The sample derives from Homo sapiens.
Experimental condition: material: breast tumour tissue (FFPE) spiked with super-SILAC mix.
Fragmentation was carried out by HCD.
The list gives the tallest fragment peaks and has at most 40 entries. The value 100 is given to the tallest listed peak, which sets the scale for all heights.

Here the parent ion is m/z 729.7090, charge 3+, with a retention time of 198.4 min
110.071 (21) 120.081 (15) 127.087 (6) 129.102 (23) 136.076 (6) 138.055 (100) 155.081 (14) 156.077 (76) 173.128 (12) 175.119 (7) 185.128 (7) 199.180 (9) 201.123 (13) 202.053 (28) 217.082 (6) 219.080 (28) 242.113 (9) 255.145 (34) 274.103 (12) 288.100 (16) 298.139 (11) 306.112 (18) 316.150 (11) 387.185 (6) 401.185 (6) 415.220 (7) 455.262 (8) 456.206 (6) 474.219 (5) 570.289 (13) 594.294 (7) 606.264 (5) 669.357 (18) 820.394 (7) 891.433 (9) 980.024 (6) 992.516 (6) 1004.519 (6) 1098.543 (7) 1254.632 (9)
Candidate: AM[Oxidation]SLSDALKGVTDNVVDTVVH
Confidence: 90%
Calculated monoisotopic mass: 2186.0889 Da | Protein match: Perilipin-1 (PLIN1, O60240) | Organism: Homo sapiens | Precursor neutral mass: 2186.105 Da | Order not shown by the fragments: A1-M2, L4-K9, G10-V11, T12-V15, T18-V19
Fragment ions:
* 156.08 = y1+ +H
* 255.15 = y2+ +V
* 455.26 = y4+ +TV
* 570.29 = y5+ +D
* 669.36 = y6+ +V
* 1098.54 = y10+
* 1254.63 = y12+ +GV
* 219.08 = b2+ +AM[Oxidation]
* 306.11 = b3+ +S
* 155.08 = b2-CH4SO+
* 242.11 = b3-CH4SO+
* 288.10 = b3-H2O+
* 401.19 = b4-H2O+
* 173.13 = SL-CO internal
* 185.13 = AL internal
* 201.12 = SL internal
* 217.08 = TD internal
* 274.10 = SDA internal
* 298.14 = LSD-H2O internal
* 316.15 = LSD internal
* 387.19 = LSDA internal
* 415.22 = VVDT internal
* 110.07 = immonium H